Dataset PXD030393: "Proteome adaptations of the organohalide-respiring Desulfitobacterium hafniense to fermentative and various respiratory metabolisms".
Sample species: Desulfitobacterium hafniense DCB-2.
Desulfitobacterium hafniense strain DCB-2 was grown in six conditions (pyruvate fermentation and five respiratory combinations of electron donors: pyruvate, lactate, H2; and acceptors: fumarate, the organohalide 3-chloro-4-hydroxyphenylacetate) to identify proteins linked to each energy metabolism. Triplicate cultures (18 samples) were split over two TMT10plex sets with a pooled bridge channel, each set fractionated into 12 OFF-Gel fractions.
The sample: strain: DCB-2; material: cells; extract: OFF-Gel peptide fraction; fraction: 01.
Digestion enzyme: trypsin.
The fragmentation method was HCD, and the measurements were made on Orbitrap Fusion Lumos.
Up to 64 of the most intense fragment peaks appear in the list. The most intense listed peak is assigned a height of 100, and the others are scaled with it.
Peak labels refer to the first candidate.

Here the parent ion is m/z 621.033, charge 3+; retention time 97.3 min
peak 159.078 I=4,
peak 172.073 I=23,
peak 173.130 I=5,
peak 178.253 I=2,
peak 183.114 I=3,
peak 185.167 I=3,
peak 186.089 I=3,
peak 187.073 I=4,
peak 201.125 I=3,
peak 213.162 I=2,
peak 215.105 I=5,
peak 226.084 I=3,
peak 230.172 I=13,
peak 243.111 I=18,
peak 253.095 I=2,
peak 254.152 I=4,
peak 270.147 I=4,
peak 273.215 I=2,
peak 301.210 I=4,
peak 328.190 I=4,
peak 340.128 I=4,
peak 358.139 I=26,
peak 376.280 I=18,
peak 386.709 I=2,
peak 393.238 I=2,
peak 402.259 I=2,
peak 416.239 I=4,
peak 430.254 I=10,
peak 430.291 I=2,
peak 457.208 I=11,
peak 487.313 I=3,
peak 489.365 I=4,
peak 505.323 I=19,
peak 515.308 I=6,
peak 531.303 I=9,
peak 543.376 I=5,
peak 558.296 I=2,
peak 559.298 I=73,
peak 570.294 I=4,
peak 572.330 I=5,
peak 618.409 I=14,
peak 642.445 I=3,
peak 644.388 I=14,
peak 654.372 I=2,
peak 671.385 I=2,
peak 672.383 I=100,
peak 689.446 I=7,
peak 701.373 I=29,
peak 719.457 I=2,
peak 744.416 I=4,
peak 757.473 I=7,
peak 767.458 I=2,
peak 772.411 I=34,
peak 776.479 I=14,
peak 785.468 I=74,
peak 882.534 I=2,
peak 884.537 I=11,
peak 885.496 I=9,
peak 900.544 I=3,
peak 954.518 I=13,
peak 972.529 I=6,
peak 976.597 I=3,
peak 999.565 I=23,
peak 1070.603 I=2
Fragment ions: 376.280 -> y1; 505.323 -> y2; 618.409 -> y3; 689.446 -> y4; 776.479 -> y5; 976.597 -> y7; 416.239 -> b2; 515.308 -> b3; 572.330 -> b4; 701.373 -> b5; 772.411 -> b6; 885.496 -> b7; 972.529 -> b8; 954.518 -> b8-18; 487.313 -> a3; 744.416 -> a6; 230.172 -> whole tag
Possible sequences: {"(+229.16)-GEVGEAISISALEK(+229.16)": "99%"}
Modified residues: a TMT 6/10/11-plex tag on the N-terminus and a TMT 6/10/11-plex tag on K14; Molecular formula: C76[13C]8H143N17[15N]2O27; Monoisotopic mass: 1860.0610 Da; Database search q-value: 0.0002; Protein match: FAD dependent oxidoreductase (Dhaf_3145, B8G1B5); Location: 79-92; Protein's organism: Desulfitobacterium hafniense